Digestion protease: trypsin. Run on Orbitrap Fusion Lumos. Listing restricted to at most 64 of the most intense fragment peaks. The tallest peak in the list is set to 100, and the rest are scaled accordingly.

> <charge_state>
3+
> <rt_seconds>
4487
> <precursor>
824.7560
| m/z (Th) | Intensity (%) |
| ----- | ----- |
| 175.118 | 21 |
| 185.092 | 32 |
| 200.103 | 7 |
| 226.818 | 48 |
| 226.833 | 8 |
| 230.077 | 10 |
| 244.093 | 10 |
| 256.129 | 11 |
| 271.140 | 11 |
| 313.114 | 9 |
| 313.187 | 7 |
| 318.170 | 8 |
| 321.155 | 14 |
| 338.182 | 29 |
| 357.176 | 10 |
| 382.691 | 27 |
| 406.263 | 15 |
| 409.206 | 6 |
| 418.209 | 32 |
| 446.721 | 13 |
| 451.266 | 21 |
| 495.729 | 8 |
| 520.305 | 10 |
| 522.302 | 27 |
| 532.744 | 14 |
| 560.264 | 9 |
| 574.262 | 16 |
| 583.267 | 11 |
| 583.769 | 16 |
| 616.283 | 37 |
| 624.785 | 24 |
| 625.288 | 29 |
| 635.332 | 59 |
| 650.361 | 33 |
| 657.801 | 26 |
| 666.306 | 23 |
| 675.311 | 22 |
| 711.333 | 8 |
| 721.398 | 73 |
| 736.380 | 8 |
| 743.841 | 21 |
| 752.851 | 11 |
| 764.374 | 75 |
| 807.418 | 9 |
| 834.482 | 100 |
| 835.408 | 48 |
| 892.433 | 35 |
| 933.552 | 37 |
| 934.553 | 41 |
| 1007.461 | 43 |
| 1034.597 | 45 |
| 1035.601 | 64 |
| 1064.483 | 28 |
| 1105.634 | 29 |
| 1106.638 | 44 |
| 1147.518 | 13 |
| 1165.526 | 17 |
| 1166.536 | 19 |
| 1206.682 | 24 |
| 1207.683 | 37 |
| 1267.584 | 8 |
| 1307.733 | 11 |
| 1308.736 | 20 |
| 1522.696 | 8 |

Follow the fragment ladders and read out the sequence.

For precursor m/z 824.7560 and charge 3+: neutral mass 2471.246 Da.

We read the y series from the C-terminus, starting from water plus a proton (19.018):
y1 175.118: +156.100 = R
y2 338.182: +163.064 = Y
y3 451.266: +113.084 = L/I
y4 522.302: +71.036 = A
y5 650.361: +128.059 = Q
y6 721.398: +71.037 = A
y7 834.482: +113.084 = L/I
y8 933.552: +99.070 = V
y9 1034.597: +101.045 = T
y10 1105.634: +71.037 = A
y11 1206.682: +101.048 = T
y12 1307.733: +101.051 = T
The gap from the last y ion to the whole peptide (MH+) is 1164.52, which corresponds to a gap (residues unknown)

For the b series, read from the N-terminus and start from a proton (1.007):
b1 406.263: +405.256 = T with the terminal +304.21
b2 520.305: +114.042 = N
b3 635.332: +115.027 = D
b4 764.374: +129.042 = E
b5 835.408: +71.034 = A
b6 892.433: +57.025 = G
b7 1007.461: +115.028 = D
b8 1064.483: +57.022 = G
b9 1165.526: +101.043 = T

So the match is (+304.21)-TNDEAGDGTTTATVLAQAIYR, and its mass works out to 2471.246 Da. Note that the steps do not separate L from I.

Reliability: 0.99
Marked peaks: y_1 +R 175.118, y_2 +Y 338.182, y_3 +I 451.266, y_4 +A 522.302, y_5 +Q 650.361, y_6 +A 721.398, y_7 +L 834.482, y_8 +V 933.552, y_9 +T 1034.597, y_10 +A 1105.634, y_11 +T 1206.682, y_12 +T 1307.733, b_1 +(+304.21)-T 406.263, b_2 +N 520.305, b_3 +D 635.332, b_4 +E 764.374, b_5 +A 835.408, b_6 +G 892.433, b_7 +D 1007.461, b_8 +G 1064.483, b_9 +T 1165.526, y_2-NH3 321.155, b_9-H2O 1147.518, a_4 736.380, a_5 807.418, int(AQ) 200.103, int(ND) 230.077, int(AGD) 244.093, int(AQA) 271.140, int(LAQ) 313.187, y_8 13C 934.553, b_9 13C 1166.536